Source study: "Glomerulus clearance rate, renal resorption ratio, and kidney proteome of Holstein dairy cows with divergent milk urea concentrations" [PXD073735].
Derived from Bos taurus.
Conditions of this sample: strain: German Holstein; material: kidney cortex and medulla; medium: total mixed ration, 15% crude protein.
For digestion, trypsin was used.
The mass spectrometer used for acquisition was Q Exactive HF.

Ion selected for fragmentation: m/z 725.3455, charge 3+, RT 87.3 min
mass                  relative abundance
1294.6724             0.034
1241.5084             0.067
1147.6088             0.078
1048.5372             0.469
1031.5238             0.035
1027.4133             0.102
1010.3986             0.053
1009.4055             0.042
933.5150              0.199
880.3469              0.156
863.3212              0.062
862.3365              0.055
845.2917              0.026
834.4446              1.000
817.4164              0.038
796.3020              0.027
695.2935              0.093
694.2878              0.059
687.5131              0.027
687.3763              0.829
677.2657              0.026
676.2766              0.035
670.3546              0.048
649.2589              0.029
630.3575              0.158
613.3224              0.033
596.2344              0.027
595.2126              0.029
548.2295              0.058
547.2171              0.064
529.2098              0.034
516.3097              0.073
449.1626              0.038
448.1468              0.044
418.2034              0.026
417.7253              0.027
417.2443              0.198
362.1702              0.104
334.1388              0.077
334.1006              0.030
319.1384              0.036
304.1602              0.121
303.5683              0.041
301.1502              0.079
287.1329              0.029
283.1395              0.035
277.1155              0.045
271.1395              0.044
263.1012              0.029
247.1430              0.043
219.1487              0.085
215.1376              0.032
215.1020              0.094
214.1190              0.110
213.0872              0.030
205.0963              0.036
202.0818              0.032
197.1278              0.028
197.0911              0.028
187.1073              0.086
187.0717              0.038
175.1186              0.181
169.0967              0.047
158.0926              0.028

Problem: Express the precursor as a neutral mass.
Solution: It comes to 2173.015 Da, via (m/z − 1.00728) × 3.

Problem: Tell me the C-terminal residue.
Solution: R, that is, arginine.

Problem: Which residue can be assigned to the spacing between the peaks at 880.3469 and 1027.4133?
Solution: A difference of 147.0664 is observed; it matches phenylalanine (F), residue mass 147.0684.

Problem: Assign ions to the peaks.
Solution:
158.0926 y(1)-NH3
175.1186 y(1)
187.0717 int(GE)
187.1073 int(VD-CO)
197.0911 b(2)-NH3
202.0818 int(NS)
205.0963 int(FG)
214.1190 b(2)
215.1020 int(VD)
219.1487 int(FV-CO)
247.1430 int(FV)
263.1012 int(DF)
271.1395 int(GNV)
277.1155 int(EF)
283.1395 b(3)-H2O
287.1329 y(2)-NH3
301.1502 b(3)
304.1602 y(2)
319.1384 int(FGN)
334.1388 int(FGE)
362.1702 int(FVD)
417.2443 y(3)
417.7253 y(7)²⁺
448.1468 int(NSMD)
449.1626 int(DFGE)
516.3097 y(4)
529.2098 b(5)-H2O
547.2171 b(5)
613.3224 y(5)-NH3
630.3575 y(5)
670.3546 y(6)-NH3
676.2766 b(6)-H2O
677.2657 b(6)-NH3
687.3763 y(6)
694.2878 b(6)
817.4164 y(7)-NH3
834.4446 y(7)
862.3365 b(8)-H2O
863.3212 b(8)-NH3
880.3469 b(8)
933.5150 y(8)
1009.4055 b(9)-H2O
1010.3986 b(9)-NH3
1027.4133 b(9)
1048.5372 y(9)
1147.6088 y(10)
1241.5084 b(11)
1294.6724 y(11)

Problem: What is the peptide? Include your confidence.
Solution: {"VNSMDFGEFVDVFGNVIER": "99%"}